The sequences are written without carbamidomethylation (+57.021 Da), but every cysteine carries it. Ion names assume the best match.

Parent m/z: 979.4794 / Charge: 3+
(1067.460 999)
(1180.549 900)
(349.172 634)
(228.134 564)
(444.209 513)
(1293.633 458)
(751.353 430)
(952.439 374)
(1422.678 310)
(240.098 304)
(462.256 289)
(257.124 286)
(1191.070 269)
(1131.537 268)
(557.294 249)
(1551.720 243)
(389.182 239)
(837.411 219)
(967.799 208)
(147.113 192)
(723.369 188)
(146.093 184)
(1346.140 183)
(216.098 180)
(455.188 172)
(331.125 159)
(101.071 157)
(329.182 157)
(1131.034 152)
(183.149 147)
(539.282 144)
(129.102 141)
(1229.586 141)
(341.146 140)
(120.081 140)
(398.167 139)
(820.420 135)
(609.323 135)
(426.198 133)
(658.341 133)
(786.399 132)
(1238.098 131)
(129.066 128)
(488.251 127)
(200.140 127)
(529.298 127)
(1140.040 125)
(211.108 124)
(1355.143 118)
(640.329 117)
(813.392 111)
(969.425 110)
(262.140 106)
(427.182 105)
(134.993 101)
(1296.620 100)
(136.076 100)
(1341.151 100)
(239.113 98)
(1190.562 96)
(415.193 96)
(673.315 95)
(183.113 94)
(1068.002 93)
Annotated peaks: y9 = 1067.460, y10 = 1180.549, y3 = 349.172, internal IN = 228.134, internal INTD = 444.209, y11 = 1293.633, y8 = 952.439, y12 = 1422.678, y4 = 462.256, y13 = 1551.720, y7 = 837.411, y1 = 147.113, y6 = 723.369, internal NT = 216.098, internal NTD = 331.125, internal GA-CO = 101.071, internal INT = 329.182, y1-H2O = 129.102, b22-NH3²⁺ = 1229.586, imm(F) = 120.081, y5 = 609.323, b22²⁺ = 1238.098, internal GA = 129.066, internal AK = 200.140, y2 = 262.140
Rank 1: DDLKINTDITGAKEELLDDNNFISDK (prob. 99%)
Chemical formula: C125H202N32O49
Calculated monoisotopic mass: 2935.4298 Da
Explained intensity: 55%
Protein: Zinc finger protein 644 (ZNF644, Q9H582)
Residues: 27-52

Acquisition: Organism(s): Homo sapiens. Experimental condition: strain: U2OS; material: cells; method: Q Exactive HF. Fragment ions were generated by HCD.